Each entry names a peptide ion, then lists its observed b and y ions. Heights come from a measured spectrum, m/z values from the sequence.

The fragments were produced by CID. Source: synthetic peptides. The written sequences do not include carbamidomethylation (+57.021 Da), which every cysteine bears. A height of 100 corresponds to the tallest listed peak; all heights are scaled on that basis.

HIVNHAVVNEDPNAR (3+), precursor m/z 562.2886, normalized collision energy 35
175.119; 1 <y1>
229.130; 1 <y4++>
232.634; 1 <b4++>
246.156; 1 <y2>
251.150; 12 <b2>
286.643; 1 <y5++>
301.164; 51 <b5++>
336.682; 100 <b6++>
350.219; 1 <b3>
351.164; 1 <y6++>
360.199; 1 <y3>
386.217; 72 <b7++>
408.186; 2 <y7++>
435.751; 43 <b8++>
457.252; 67 <y4>
464.262; 8 <b4>
492.772; 25 <b9++>
542.773; 8 <y10++>
557.294; 3 <b10++>
572.279; 13 <y5>
601.320; 10 <b5>
611.302; 3 <y11++>
614.807; 68 <b11++>
663.333; 1 <b12++>
668.324; 2 <y12++>
672.358; 8 <b6>
701.321; 16 <y6>
717.858; 29 <y13++>
720.355; 1 <b13++>
755.873; 2 <b14++>
771.426; 9 <b7>
774.400; 14 <y14++>
815.364; 48 <y7>
870.494; 6 <b8>
914.433; 46 <y8>
984.537; 1 <b9>
1013.501; 19 <y9>
1084.538; 2 <y10>
1113.580; 1 <b10>
1228.607; 1 <b11>

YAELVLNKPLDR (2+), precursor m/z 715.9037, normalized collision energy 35
235.108; 9 <b2>
290.146; 1 <y2>
364.150; 19 <b3>
371.714; 1 <y6++>
403.230; 1 <y3>
428.256; 3 <y7++>
466.266; 1 <b8++>
477.234; 24 <b4>
500.283; 59 <y4>
534.332; 21 <y9++>
571.334; 1 <b10++>
576.303; 14 <b5>
598.854; 23 <y10++>
628.378; 24 <y5>
634.372; 13 <y11++>
689.387; 9 <b6>
742.421; 51 <y6>
803.430; 4 <b7>
855.505; 100 <y7>
931.525; 4 <b8>
954.573; 44 <y8>
1028.578; 1 <b9>
1067.657; 11 <y9>
1141.662; 1 <b10>
1196.700; 5 <y10>
1256.688; 18 <b11>
1267.737; 1 <y11>

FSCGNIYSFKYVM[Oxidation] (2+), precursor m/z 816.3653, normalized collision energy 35
235.108; 1 <b2>
265.122; 3 <y2>
395.138; 3 <b3>
428.185; 12 <y3>
452.160; 6 <b4>
477.225; 1 <y7++>
533.768; 1 <y8++>
556.280; 20 <y4>
566.203; 4 <b5>
590.789; 3 <y9++>
602.776; 4 <b10++>
619.300; 2 <y10++>
679.287; 27 <b6>
684.308; 6 <b11++>
699.315; 32 <y11++>
703.348; 33 <y5>
733.842; 19 <b12++>
742.831; 23 <y12++>
790.380; 49 <y6>
842.350; 12 <b7>
929.382; 4 <b8>
953.444; 100 <y7>
1066.528; 20 <y8>
1076.451; 8 <b9>
1180.571; 9 <y9>
1204.546; 8 <b10>
1237.592; 11 <y10>
1367.609; 10 <b11>
1397.623; 2 <y11>
1466.677; 31 <b12>

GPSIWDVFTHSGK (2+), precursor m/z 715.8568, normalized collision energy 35
204.134; 1 <y2>
242.114; 5 <b3>
291.166; 10 <y3>
355.198; 4 <b4>
428.225; 9 <y4>
445.722; 1 <y8++>
529.273; 19 <y5>
538.762; 6 <y9++>
541.277; 7 <b5>
595.304; 23 <y10++>
614.293; 1 <b11++>
638.820; 19 <y11++>
642.804; 3 <b12++>
656.304; 10 <b6>
676.341; 38 <y6>
687.346; 11 <y12++>
755.372; 8 <b7>
775.410; 33 <y7>
890.437; 62 <y8>
902.441; 3 <b8>
1003.488; 4 <b9>
1076.516; 100 <y9>
1140.547; 13 <b10>
1189.600; 10 <y10>
1227.579; 7 <b11>
1276.632; 9 <y11>
1284.601; 3 <b12>

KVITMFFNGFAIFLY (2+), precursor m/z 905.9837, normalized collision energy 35
295.165; 2 <y2>
341.255; 1 <b3>
434.243; 1 <b7++>
442.234; 1 <y3>
442.302; 1 <b4>
491.265; 1 <b8++>
555.318; 2 <y4>
573.343; 1 <b5>
593.310; 2 <b10++>
626.355; 2 <y5>
628.828; 5 <b11++>
685.370; 2 <b12++>
720.411; 24 <b6>
758.905; 70 <b13++>
773.423; 3 <y6>
815.447; 100 <b14++>
830.445; 2 <y7>
867.480; 2 <b7>
944.488; 1 <y8>
981.523; 6 <b8>
1038.544; 1 <b9>
1091.556; 5 <y9>
1185.613; 1 <b10>
1238.625; 1 <y10>
1256.650; 4 <b11>
1369.665; 1 <y11>
1369.734; 1 <b12>
1470.713; 1 <y12>
1516.802; 5 <b13>
1583.797; 1 <y13>
1629.886; 1 <b14>
1682.865; 1 <y14>

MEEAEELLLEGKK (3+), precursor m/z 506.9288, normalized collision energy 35
147.113; 1 <y1>
231.140; 1 <y4++>
261.090; 11 <b2>
275.208; 1 <y2>
287.682; 1 <y5++>
332.229; 2 <y3>
344.224; 1 <y6++>
390.133; 2 <b3>
400.766; 2 <y7++>
461.170; 11 <b4>
461.272; 11 <y4>
465.287; 1 <y8++>
529.808; 2 <y9++>
565.327; 9 <y10++>
574.356; 6 <y5>
590.213; 1 <b5>
629.848; 66 <y11++>
686.837; 4 <b12++>
687.440; 3 <y6>
694.369; 100 <y12++>
719.255; 2 <b6>
800.524; 1 <y7>
832.339; 4 <b7>
929.567; 1 <y8>
945.423; 1 <b8>
1058.507; 1 <b9>
1058.609; 1 <y9>
1129.646; 1 <y10>
1187.550; 1 <b10>
1244.572; 1 <b11>

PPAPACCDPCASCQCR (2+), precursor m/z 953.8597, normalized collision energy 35
266.150; 1 <b3>
335.150; 1 <y2>
434.240; 1 <b5>
463.208; 1 <y3>
519.699; 1 <y8++>
577.213; 1 <y9++>
594.270; 1 <b6>
623.239; 2 <y4>
657.228; 1 <y10++>
710.271; 5 <y5>
737.243; 2 <y11++>
754.301; 1 <b7>
772.762; 4 <y12++>
781.308; 3 <y6>
821.288; 14 <y13++>
856.807; 9 <y14++>
869.328; 72 <b8>
905.333; 8 <y15++>
941.339; 1 <y7>
966.381; 1 <b9>
1038.391; 100 <y8>
1126.411; 1 <b10>
1153.418; 4 <y9>
1197.449; 1 <b11>
1284.481; 1 <b12>
1313.449; 4 <y10>
1444.511; 1 <b13>
1473.480; 3 <y11>
1544.517; 1 <y12>
1572.570; 1 <b14>
1641.569; 10 <y13>
1712.607; 2 <y14>
1732.600; 1 <b15>
1809.659; 1 <y15>

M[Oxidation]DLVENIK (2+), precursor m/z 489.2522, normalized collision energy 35
147.113; 4 <y1>
252.145; 1 <y4++>
260.197; 6 <y2>
263.070; 32 <b2>
358.221; 6 <y6++>
374.240; 13 <y3>
376.154; 57 <b3>
475.222; 31 <b4>
503.282; 67 <y4>
602.351; 100 <y5>
604.265; 7 <b5>
715.435; 46 <y6>
718.308; 7 <b6>
830.462; 10 <y7>
831.392; 13 <b7>

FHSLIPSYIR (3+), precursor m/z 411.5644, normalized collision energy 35
143.071; 1 <b2++>
175.119; 1 <y1>
226.137; 1 <y3++>
243.129; 1 <b4++>
269.653; 1 <y4++>
288.203; 2 <y2>
299.671; 25 <b5++>
318.179; 100 <y5++>
348.197; 7 <b6++>
372.167; 1 <b3>
374.721; 1 <y6++>
391.713; 3 <b7++>
431.263; 1 <y7++>
451.266; 2 <y3>
473.245; 2 <b8++>
485.251; 17 <b4>
538.298; 4 <y4>
543.309; 1 <y9++>
598.335; 76 <b5>
635.351; 15 <y5>
695.388; 1 <b6>
782.420; 1 <b7>
945.483; 1 <b8>

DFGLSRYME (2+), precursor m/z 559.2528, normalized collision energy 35
263.103; 22 <b2>
279.101; 12 <y2>
320.124; 36 <b3>
343.152; 1 <y5++>
399.694; 1 <y6++>
420.206; 4 <b7++>
428.205; 13 <y7++>
433.208; 32 <b4>
442.164; 8 <y3>
485.726; 37 <b8++>
501.739; 7 <y8++>
520.240; 8 <b5>
598.265; 13 <y4>
676.341; 12 <b6>
685.297; 100 <y5>
798.381; 11 <y6>
839.405; 27 <b7>
855.403; 75 <y7>
970.445; 62 <b8>
1002.471; 1 <y8>

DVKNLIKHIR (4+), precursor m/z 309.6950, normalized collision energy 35
88.063; 1 <y1++>
144.605; 3 <y2++>
172.102; 1 <b3++>
175.119; 7 <y1>
185.124; 1 <y4+++>
213.135; 16 <y3++>
215.103; 7 <b2>
222.818; 2 <y5+++>
229.124; 1 <b4++>
260.513; 12 <y6+++>
277.182; 23 <y4++>
288.203; 18 <y2>
298.527; 54 <y7+++>
316.859; 6 <b8+++>
333.724; 25 <y5++>
341.226; 100 <y8+++>
343.198; 6 <b3>
354.554; 7 <b9+++>
374.249; 42 <y9+++>
390.266; 10 <y6++>
406.255; 1 <b7++>
425.262; 18 <y3>
447.288; 12 <y7++>
457.241; 6 <b4>
474.785; 2 <b8++>
511.335; 7 <y8++>
531.327; 1 <b9++>
553.357; 3 <y4>
560.869; 1 <y9++>
570.325; 3 <b5>
666.441; 1 <y5>
779.525; 1 <y6>

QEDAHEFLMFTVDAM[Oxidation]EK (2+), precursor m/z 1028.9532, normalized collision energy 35
423.191; 2 <y3>
444.173; 1 <b4>
494.228; 17 <y4>
551.237; 3 <b9++>
581.231; 8 <b5>
609.255; 17 <y5>
675.295; 6 <b11++>
708.323; 18 <y6>
710.274; 14 <b6>
782.343; 10 <b13++>
807.371; 17 <y13++>
809.371; 42 <y7>
842.889; 22 <y14++>
857.342; 10 <b7>
891.379; 7 <b15++>
900.403; 27 <y15++>
955.900; 21 <b16++>
956.439; 53 <y8>
964.924; 100 <y16++>
970.427; 14 <b8>
1087.480; 36 <y9>
1101.467; 18 <b9>
1200.564; 15 <y10>
1248.535; 9 <b10>
1347.632; 44 <y11>
1448.651; 8 <b12>
1476.675; 19 <y12>
1563.678; 14 <b13>
1613.734; 11 <y13>
1781.751; 3 <b15>
1910.794; 2 <b16>